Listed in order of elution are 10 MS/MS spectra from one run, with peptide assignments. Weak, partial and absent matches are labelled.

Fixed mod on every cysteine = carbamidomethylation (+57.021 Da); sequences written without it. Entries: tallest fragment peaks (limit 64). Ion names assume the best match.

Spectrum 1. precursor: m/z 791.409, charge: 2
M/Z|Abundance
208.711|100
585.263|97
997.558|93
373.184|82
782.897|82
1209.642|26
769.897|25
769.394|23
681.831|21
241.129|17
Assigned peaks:
  241.129 b2-NH3
  373.184 b3
  585.263 b5
  782.897 p-NH3++
  997.558 y9
  1209.642 y11
Potential peptides:
#1 TRDPDKPNQAVANR, 0.60

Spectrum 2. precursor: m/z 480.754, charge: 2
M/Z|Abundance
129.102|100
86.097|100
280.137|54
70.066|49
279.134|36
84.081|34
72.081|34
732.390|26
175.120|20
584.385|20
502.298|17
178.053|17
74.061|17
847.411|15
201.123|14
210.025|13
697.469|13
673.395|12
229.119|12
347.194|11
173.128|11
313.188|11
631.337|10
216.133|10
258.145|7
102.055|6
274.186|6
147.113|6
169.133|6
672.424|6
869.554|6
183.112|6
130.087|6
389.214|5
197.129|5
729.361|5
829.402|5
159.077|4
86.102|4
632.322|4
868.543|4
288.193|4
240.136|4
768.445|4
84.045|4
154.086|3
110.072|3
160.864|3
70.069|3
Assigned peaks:
  72.081 Imm-V
  74.061 Imm-T
  84.045 Imm-E-H2O
  86.097 Imm-L/I
  102.055 Imm-E
  175.120 y1
  201.123 a2
  229.119 b2
  389.214 y3
  502.298 y4
  631.337 y5
  732.390 y6
  829.402 y7-H2O
  847.411 y7
Potential peptides:
#1 LDTELVDR, 0.99

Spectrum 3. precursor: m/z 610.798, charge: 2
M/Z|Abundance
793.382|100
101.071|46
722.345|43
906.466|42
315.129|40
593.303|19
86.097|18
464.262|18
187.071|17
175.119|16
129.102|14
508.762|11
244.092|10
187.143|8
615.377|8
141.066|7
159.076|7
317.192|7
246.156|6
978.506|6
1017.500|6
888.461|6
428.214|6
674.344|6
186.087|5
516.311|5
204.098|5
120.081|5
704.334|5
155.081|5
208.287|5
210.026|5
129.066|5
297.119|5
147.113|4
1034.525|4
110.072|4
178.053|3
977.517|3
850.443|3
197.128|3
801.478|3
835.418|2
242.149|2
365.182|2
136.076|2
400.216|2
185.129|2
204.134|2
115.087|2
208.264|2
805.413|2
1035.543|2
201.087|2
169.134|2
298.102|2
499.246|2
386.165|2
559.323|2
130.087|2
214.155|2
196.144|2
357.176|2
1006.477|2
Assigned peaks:
  86.097 Imm-L/I
  101.071 Imm-Q
  120.081 Imm-F
  159.076 a2
  175.119 y1
  185.129 int. LA
  187.071 b2
  201.087 int. AE
  214.155 int. QL-CO
  242.149 int. QL
  244.092 int. DQ
  246.156 y2
  297.119 b3-H2O
  298.102 b3-NH3
  315.129 b3
  317.192 y3
  357.176 int. DQL
  400.216 a4
  428.214 b4
  464.262 y4
  499.246 b5
  508.762 y9-H2O++
  593.303 y5
  704.334 y6-H2O
  722.345 y6
  793.382 y7
  888.461 y8-H2O
  906.466 y8
  1017.500 y9-NH3
  1034.525 y9
Potential peptides:
#1 ADQLAEEFAAR, 0.99

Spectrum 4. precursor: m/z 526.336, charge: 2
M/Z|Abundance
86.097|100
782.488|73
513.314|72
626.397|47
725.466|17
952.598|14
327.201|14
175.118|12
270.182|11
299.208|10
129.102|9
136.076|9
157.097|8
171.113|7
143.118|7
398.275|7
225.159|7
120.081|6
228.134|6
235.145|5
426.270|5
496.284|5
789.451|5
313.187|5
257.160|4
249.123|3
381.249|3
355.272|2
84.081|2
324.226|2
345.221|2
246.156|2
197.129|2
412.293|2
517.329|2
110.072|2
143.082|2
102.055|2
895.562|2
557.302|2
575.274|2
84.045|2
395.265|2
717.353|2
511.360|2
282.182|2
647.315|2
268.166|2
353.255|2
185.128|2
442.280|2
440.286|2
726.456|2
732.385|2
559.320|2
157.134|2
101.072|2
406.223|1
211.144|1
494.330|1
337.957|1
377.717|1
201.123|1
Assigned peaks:
  86.097 Imm-L/I
  129.102 a2
  143.118 int. GI-CO
  157.097 b2
  171.113 int. GI
  175.118 y1
  211.144 int. LP
  228.134 int. GIG
  246.156 y2
  257.160 y5++
  268.166 int. PAV
  270.182 b3
  282.182 int. LPA
  299.208 a4
  327.201 b4
  345.221 y3
  381.249 int. VLPA
  398.275 a5
  426.270 b5
  496.284 y5-NH3
  513.314 y5
  517.329 p-H2O++
  626.397 y6
  725.466 y7
  782.488 y8
  895.562 y9
  952.598 y10
Potential peptides:
#1 VGIGVLPAVAR, 0.99

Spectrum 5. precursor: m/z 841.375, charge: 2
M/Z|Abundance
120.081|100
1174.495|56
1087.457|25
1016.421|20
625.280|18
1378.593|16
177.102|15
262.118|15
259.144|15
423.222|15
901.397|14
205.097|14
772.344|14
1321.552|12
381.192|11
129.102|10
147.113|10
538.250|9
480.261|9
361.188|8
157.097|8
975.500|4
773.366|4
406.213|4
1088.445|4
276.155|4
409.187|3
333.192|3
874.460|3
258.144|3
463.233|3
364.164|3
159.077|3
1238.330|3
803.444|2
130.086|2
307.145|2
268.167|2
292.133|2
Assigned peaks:
  120.081 Imm-F
  129.102 a2
  130.086 y1-NH3
  147.113 y1
  157.097 b2
  159.077 int. SA
  177.102 int. GF-CO
  205.097 int. GF
  258.144 y2-H2O
  262.118 int. GFG
  276.155 y2
  333.192 a4
  361.188 b4
  409.187 int. GFGF
  423.222 y3
  538.250 y4
  625.280 y5
  772.344 y6
  901.397 y7
  1016.421 y8
  1087.457 y9
  1174.495 y10
  1321.552 y11
  1378.593 y12
Potential peptides:
#1 VGFGFSADEFSDFEK, 0.99

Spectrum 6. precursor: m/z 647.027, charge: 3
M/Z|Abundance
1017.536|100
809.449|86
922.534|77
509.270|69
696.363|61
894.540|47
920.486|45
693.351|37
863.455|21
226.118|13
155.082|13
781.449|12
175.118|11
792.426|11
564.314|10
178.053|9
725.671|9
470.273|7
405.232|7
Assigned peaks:
  155.082 int. PG
  175.118 y1
  226.118 int. PGA
  405.232 b7++
  470.273 b4
  509.270 y9++
  564.314 y4
  693.351 y5
  696.363 b6
  792.426 y6
  809.449 b7
  863.455 y7
  894.540 a8
  920.486 y8
  922.534 b8
  1017.536 y9
Potential peptides:
#1 LRAEPELLPGAVEEFLR, 0.99

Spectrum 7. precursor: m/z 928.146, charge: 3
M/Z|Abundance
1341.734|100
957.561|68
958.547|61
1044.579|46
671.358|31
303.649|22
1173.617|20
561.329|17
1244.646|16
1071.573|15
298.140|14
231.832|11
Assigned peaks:
  298.140 int. PAE
  561.329 y5
  671.358 y12++
  957.561 y8
  1044.579 y9
  1173.617 y10
  1244.646 y11
  1341.734 y12
Potential peptides:
#1 VTLGSLQAENGWNAPAESPWLTTALR, 0.60

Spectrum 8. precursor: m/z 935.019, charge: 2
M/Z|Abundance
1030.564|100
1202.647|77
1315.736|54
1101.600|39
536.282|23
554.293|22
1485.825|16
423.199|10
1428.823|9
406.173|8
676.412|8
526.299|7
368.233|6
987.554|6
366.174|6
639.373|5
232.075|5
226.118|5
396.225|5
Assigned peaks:
  226.118 int. AGP
  366.174 b5-H2O
  423.199 b6-H2O
  526.299 a7
  536.282 b7-H2O
  554.293 b7
  676.412 y6
  1030.564 y10
  1101.600 y11
  1202.647 y12
  1315.736 y13
  1428.823 y14
  1485.825 y15
Potential peptides:
#1 SAGPAGLITAPAADVLAFAR, 0.90

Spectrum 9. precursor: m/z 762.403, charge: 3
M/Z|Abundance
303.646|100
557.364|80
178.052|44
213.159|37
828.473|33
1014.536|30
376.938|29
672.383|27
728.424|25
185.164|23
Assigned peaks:
  185.164 a2
  213.159 b2
  557.364 y5
  672.383 y6
  828.473 y8
  1014.536 y10
Potential peptides:
#1 VLLETSWEALEDAGVDPLSLK, 0.90

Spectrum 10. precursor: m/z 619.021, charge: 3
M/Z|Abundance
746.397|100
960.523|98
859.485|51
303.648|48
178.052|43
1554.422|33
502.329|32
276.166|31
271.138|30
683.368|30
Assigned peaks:
  271.138 b3
  276.166 y2
  502.329 y4
  683.368 b7
  746.397 y6
  859.485 y7
  960.523 y8
Potential peptides:
#1 AAQLGIELVTLDELLTR, 0.90

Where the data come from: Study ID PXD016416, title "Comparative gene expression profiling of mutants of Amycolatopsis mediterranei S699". The sample was taken from Amycolatopsis mediterranei S699. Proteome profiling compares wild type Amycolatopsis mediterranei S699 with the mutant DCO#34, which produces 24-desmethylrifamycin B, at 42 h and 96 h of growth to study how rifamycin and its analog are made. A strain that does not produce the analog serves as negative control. Sample conditions: material: cells. For digestion, trypsin was used. Instrument: Q Exactive.